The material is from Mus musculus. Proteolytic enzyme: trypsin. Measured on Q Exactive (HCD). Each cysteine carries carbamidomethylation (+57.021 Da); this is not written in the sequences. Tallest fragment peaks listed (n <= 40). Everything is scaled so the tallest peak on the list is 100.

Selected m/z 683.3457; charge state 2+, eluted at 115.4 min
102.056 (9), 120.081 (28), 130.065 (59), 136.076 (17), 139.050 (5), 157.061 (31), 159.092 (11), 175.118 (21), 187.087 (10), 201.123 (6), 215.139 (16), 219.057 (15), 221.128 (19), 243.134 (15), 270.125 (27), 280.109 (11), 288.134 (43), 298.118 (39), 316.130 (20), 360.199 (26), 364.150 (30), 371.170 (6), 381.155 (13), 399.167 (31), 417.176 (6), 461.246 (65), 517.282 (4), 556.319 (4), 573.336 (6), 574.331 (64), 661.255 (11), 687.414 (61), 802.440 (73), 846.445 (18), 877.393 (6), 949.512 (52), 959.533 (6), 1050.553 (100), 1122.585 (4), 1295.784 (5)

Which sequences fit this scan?
1. EWTFDLLTGQR - 99%

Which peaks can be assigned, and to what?
1050.553: y9, 802.440: y7, 461.246: y4, 574.331: y5, 687.414: y6, 949.512: y8, 288.134: a2, 298.118: b2-H2O, 399.167: b3-H2O, 364.150: int TFD, 120.081: immonium F, 360.199: y3, 175.118: y1, 316.130: b2, 215.139: int LT, 661.255: b5-H2O, 159.092: immonium W, 102.056: a1, 417.176: b3, 556.319: y5-H2O

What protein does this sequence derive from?
Uncharacterized protein (Q8C2B1), residues 50 to 60.